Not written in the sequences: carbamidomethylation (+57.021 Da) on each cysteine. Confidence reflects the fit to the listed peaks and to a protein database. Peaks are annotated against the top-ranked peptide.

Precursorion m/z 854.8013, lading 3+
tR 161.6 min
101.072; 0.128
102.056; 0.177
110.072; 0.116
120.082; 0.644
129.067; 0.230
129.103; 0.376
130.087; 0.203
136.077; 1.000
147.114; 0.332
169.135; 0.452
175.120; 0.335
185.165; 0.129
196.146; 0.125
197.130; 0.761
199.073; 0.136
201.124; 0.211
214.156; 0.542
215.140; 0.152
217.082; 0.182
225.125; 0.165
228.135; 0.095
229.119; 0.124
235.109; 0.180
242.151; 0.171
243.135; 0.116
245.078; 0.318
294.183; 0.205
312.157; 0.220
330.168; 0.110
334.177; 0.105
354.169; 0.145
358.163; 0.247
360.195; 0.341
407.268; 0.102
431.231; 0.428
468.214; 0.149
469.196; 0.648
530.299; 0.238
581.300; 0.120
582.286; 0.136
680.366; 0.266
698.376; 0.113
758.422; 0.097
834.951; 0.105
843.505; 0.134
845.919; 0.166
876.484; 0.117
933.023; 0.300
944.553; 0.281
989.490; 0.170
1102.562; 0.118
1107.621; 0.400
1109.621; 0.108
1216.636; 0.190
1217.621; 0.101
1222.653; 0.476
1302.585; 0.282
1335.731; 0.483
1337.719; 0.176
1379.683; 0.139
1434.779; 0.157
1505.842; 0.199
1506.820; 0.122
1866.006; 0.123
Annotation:
175.120: y1+
843.505: y7+
944.553: y8+
1107.621: y9+
1222.653: y10+
1335.731: y11+
1434.779: y12+
1505.842: y13+
834.951: y14++
933.023: y16++
242.151: b2+
698.376: b6+
225.125: b2-NH3+
354.169: b3-NH3+
468.214: b4-H2O+
469.196: b4-NH3+
581.300: b5-H2O+
582.286: b5-NH3+
680.366: b6-H2O+
876.484: b8-H2O+
101.072: a1+
214.156: a2+
169.135: internal VP-CO
197.130: internal VP
201.124: internal DL-CO
215.140: internal IE-CO
217.082: internal ED-CO
229.119: internal DL
235.109: internal YA
243.135: internal IE
245.078: internal ED
334.177: internal VYA
358.163: internal IED
360.195: internal PVY
431.231: internal PVYA
530.299: internal PVYAV
102.056: immonium E
136.077: immonium Y
Ranking:
#1 QIEDLVPVYAVLDYTNAEIIKR	almost certain
Mods: none; Molecular formula: C117H188N28O36; Backbone bonds with an ion: 11 of 21; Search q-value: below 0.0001; Protein match: Acetolactate synthase regulatory subunit (ILV6, A0A1D8PLB7); Neutral mass: 2561.382 Da

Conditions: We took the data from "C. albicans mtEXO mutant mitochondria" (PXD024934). Sample source (organism): Candida albicans. The study examines how loss of the main mitochondrial RNA-degrading complex (mtEXO) changes the mitochondrial proteome of Candida albicans. Proteins from mitochondria isolated from mutant and control strains were compared by LC-MS/MS. Conditions of this sample: material: isolated mitochondria; extract: FASP trypsin digest. Enzymatic digestion was performed using trypsin. How were the spectra acquired? On LTQ Orbitrap Elite, using HCD.